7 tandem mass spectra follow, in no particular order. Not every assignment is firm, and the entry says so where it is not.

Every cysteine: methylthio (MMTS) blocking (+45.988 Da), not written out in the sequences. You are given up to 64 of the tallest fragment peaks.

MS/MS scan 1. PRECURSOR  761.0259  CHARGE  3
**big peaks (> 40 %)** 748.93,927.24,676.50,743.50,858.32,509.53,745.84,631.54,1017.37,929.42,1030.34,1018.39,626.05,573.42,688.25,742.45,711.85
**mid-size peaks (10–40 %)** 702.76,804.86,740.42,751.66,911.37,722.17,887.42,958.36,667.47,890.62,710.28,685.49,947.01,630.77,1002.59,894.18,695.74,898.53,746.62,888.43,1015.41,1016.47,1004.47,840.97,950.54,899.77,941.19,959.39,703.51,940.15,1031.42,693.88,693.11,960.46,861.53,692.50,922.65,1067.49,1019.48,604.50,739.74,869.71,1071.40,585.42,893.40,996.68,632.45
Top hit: EVSEHITDPELTADNFTFSK selected as M+1 (confidence 99%)
Chemical formula: C100H150N24O37; Explained intensity: 20%; From protein: MBD domain-containing protein (BEMITA_LOCUS11732, A0A9P0F965); Protein's organism: Bemisia tabaci
Peak identities:
| m/z | ion |
|---|---|
| 858.32 | y7 |
| 929.42 | y8 |
| 1030.34 | y9 |
| 685.49 | y12^2+ |
| 911.37 | b8 |
| 626.05 | b11^2+ |
| 676.50 | b12^2+ |
| 711.85 | b13^2+ |
| 950.54 | b17^2+ |
| 893.40 | b8-18 |
| 1031.42 | y9 iso1 |

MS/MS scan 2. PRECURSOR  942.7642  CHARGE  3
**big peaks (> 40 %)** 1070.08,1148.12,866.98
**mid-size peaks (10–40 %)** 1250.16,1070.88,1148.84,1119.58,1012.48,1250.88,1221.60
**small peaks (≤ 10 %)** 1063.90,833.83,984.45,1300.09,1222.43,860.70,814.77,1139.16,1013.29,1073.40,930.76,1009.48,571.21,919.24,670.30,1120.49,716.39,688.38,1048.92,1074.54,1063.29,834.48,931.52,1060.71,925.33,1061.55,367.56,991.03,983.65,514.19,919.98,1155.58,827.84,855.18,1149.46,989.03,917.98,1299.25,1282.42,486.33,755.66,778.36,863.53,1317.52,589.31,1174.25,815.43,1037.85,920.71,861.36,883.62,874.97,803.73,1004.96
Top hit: EVVGFGVN(+0.98)GEECYADHPIFPYPAIR (confidence 90%)
Chemical formula: C129H184N30O38S2; Precursor mass error: -4.3 ppm; Explained intensity: 57%; From protein: Cytochrome c oxidase subunit 4 (BEMITA_LOCUS8931, A0A9P0AEP5); Protein's organism: Bemisia tabaci
Peak identities:
| m/z | ion |
|---|---|
| 716.39 | y6 |
| 863.53 | y7 |
| 1012.48 | y17^2+ |
| 1070.08 | y18^2+ |
| 1119.58 | y19^2+ |
| 1148.12 | y20^2+ |
| 1221.60 | y21^2+ |
| 1250.16 | y22^2+ |
| 866.98 | y23^3+ |
| 589.31 | b6 |
| 688.38 | b7 |

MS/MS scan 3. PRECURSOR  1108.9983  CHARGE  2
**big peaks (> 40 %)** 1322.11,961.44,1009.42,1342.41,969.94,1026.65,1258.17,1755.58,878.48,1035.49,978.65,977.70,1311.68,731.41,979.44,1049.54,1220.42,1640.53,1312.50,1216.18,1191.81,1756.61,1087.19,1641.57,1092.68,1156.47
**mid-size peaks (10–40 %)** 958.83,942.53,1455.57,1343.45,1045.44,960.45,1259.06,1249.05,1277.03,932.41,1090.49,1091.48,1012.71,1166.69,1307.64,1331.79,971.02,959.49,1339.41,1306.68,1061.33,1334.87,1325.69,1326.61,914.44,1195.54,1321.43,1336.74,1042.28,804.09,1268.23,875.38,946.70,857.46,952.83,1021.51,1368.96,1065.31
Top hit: MMAQN(+0.98)GQLGEFMFDKNLLE (confidence 85%); else MMAQNGQ(+0.98)LGEFMFDKNLLE (confidence 10%)
Chemical formula: C96H149N23O31S3; Precursor mass error: -5.9 ppm; Explained intensity: 30%
Peak identities (best match):
| m/z | ion |
|---|---|
| 731.41 | y6 |
| 1009.42 | y8 |
| 1156.47 | y9 |
| 1342.41 | y11 |
| 1455.57 | y12 |
| 1640.53 | y14 |
| 1755.58 | y15 |
| 942.53 | y16^2+ |
| 875.38 | b8 |
| 932.41 | b9 |
| 1061.33 | b10 |
| 1339.41 | b12 |
| 914.44 | b9-18 |
| 1321.43 | b12-18 |
| 878.48 | y7 or y15^2+ |
| 1343.45 | y11 iso1 |
| 1641.57 | y14 iso1 |
| 1756.61 | y15 iso1 |

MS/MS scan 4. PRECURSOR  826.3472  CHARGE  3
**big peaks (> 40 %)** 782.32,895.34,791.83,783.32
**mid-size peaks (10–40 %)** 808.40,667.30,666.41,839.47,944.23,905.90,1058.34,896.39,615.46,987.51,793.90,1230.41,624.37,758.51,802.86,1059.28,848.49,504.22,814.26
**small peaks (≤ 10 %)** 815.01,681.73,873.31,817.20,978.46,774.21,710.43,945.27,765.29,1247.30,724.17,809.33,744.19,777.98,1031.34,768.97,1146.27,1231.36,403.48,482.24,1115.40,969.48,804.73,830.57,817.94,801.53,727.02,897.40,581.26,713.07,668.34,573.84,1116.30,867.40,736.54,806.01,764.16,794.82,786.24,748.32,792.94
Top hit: NKEQDEEASDTN(+0.98)GYIDYTNNR (confidence 98%)
Chemical formula: C100H149N29O45; Precursor mass error: -2.6 ppm; Explained intensity: 76%; From protein: Uncharacterized protein (BEMITA_LOCUS8115, A0A9P0F4F2); Protein's organism: Bemisia tabaci
Peak identities:
| m/z | ion |
|---|---|
| 504.22 | y4 |
| 667.30 | y5 |
| 782.32 | y6 |
| 895.34 | y7 |
| 1058.34 | y8 |
| 1115.40 | y9 |
| 1230.41 | y10 |
| 666.41 | y11^2+ |
| 802.86 | y14^2+ |
| 867.40 | y15^2+ |
| 744.19 | b6 |
| 873.31 | b7 |
| 944.23 | b8 |
| 1031.34 | b9 |
| 1146.27 | b10 |
| 573.84 | b10^2+ |
| 1247.30 | b11 |
| 624.37 | b11^2+ |
| 681.73 | b12^2+ |
| 710.43 | b13^2+ |
| 791.83 | b14^2+ |
| 848.49 | b15^2+ |
| 905.90 | b16^2+ |
| 987.51 | b17^2+ |
| 765.29 | y6-17 |
| 758.51 | y13-18^2+ |
| 793.90 | y14-18^2+ |
| 482.24 | b4-18 |
| 839.47 | b15-18^2+ |
| 978.46 | b17-18^2+ |
| 668.34 | y5 iso1 |
| 783.32 | y6 iso1 |
| 896.39 | y7 iso1 |
| 945.27 | b8 iso1 |
| 1059.28 | y8 iso1 |
| 1116.30 | y9 iso1 |
| 1231.36 | y10 iso1 |

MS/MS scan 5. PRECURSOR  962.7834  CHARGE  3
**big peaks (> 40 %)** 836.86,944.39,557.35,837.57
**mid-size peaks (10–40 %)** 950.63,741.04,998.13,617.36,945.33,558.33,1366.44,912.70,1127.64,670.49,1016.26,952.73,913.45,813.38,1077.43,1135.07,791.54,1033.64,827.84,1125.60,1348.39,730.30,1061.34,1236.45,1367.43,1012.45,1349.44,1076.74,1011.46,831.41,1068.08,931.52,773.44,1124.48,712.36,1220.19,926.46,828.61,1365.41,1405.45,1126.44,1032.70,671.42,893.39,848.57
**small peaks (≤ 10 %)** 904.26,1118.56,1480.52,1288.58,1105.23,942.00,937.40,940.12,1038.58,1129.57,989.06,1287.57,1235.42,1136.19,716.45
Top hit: QNEFLTSAGLENTPFGYDQGVGINEGK selected as M+1 (confidence 50%); else QNEFLTSAGLEN(+0.98)TPFGYDQGVGINEGK (confidence 15%); else QN(+0.98)EFLTSAGLENTPFGYDQGVGINEGK (confidence 10%); else Q(+0.98)NEFLTSAGLENTPFGYDQGVGINEGK (confidence 10%)
From protein: EH domain-containing protein 1 (BEMITA_LOCUS9251, A0A9P0F625); Protein's organism: Bemisia tabaci
Peak identities (best match):
| m/z | ion |
|---|---|
| 617.36 | y6 |
| 716.45 | y7 |
| 773.44 | y8 |
| 1236.45 | y12 |
| 1480.52 | y14 |
| 741.04 | y14^2+ |
| 791.54 | y15^2+ |
| 848.57 | y16^2+ |
| 998.13 | y19^2+ |
| 1033.64 | y20^2+ |
| 1127.64 | y22^2+ |
| 1061.34 | b10 |
| 1135.07 | b21^2+ |
| 1220.19 | b23^2+ |
| 1287.57 | b12-17 |

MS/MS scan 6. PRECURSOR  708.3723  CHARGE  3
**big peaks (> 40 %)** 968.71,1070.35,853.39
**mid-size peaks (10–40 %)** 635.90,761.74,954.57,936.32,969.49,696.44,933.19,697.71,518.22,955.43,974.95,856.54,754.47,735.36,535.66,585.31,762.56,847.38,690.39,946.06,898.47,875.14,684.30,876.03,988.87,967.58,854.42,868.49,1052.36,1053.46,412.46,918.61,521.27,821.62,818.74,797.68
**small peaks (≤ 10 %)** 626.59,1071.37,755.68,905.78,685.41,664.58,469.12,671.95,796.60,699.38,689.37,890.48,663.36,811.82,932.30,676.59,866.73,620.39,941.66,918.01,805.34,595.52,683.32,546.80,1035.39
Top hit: AGLAVGDGLVTVN(+0.98)GYDVFNLK (confidence 99%)
Chemical formula: C96H151N23O31; Precursor mass error: +0.2 ppm; Explained intensity: 29%; From protein: PDZ and LIM domain protein Zasp (BEMITA_LOCUS6329, A0A9P0CF36); Protein's organism: Bemisia tabaci
Peak identities:
| m/z | ion |
|---|---|
| 521.27 | y4 |
| 620.39 | y5 |
| 735.36 | y6 |
| 898.47 | y7 |
| 955.43 | y8 |
| 1070.35 | y9 |
| 635.90 | y11^2+ |
| 856.54 | y16^2+ |
| 941.66 | y18^2+ |
| 853.39 | b10 |
| 954.57 | b11 |
| 585.31 | y10^2+ or b13^2+ |
| 854.42 | b10 iso1 |
| 1071.37 | y9 iso1 |

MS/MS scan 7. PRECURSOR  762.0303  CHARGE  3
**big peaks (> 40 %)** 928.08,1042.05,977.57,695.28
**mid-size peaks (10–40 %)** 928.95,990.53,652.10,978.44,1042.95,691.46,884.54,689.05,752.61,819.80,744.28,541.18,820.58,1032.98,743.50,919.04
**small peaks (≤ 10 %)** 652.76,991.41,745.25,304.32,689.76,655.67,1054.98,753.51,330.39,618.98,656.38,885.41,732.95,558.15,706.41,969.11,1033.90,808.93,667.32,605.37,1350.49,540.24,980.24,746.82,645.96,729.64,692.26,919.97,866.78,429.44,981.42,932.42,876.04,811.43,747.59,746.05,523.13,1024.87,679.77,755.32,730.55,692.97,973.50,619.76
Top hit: SLEVSEEKATQREESFEER selected as M+1 (confidence 99%)
Chemical formula: C94H151N27O39; Explained intensity: 60%; From protein: Tropomyosin (BEMITA_LOCUS3840, A0A9P0C3N4); Protein's organism: Bemisia tabaci
Peak identities:
| m/z | ion |
|---|---|
| 304.32 | y2 |
| 667.32 | y5 |
| 605.37 | y9^2+ |
| 691.46 | y11^2+ |
| 755.32 | y12^2+ |
| 819.80 | y13^2+ |
| 884.54 | y14^2+ |
| 928.08 | y15^2+ |
| 977.57 | y16^2+ |
| 652.10 | y16^3+ |
| 1042.05 | y17^2+ |
| 695.28 | y17^3+ |
| 973.50 | b9 |
| 679.77 | b12^2+ |
| 744.28 | b13^2+ |
| 808.93 | b14^2+ |
| 990.53 | b17^2+ |
| 1054.98 | b18^2+ |
| 919.04 | y15-18^2+ |
| 1032.98 | y17-18^2+ |
| 541.18 | y8^2+ or y13-18^3+ |

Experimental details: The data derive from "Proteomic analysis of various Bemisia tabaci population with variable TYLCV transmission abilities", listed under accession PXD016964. The sample was prepared from Bemisia tabaci. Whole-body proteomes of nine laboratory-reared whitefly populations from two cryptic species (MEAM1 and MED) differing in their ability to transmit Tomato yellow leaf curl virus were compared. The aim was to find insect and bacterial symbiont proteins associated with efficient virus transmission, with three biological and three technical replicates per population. Proteins were cut into peptides with trypsin. Instrument: LTQ Orbitrap Velos. The fragment scans are low resolution (about ±0.5 m/z).